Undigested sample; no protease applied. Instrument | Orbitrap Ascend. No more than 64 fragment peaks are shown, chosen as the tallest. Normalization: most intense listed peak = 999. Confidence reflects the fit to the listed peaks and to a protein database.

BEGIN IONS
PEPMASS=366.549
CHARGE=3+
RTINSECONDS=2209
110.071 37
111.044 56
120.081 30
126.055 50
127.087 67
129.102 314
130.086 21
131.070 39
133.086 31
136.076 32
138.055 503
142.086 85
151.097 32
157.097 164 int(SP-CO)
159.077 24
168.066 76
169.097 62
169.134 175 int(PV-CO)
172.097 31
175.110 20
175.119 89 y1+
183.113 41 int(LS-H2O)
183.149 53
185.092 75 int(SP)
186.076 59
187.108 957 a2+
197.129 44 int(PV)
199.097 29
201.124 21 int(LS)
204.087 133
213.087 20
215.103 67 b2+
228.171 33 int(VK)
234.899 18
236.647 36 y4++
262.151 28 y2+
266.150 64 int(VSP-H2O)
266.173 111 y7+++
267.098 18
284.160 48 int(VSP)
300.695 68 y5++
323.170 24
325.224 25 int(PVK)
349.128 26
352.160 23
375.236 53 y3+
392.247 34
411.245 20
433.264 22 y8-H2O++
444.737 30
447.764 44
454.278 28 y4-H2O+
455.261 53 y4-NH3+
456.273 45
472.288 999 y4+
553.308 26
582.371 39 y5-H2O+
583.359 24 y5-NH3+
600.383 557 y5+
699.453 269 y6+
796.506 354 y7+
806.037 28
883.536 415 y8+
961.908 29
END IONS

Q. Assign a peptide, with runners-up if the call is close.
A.
  DVSPVKPLSR (confidence 0.99)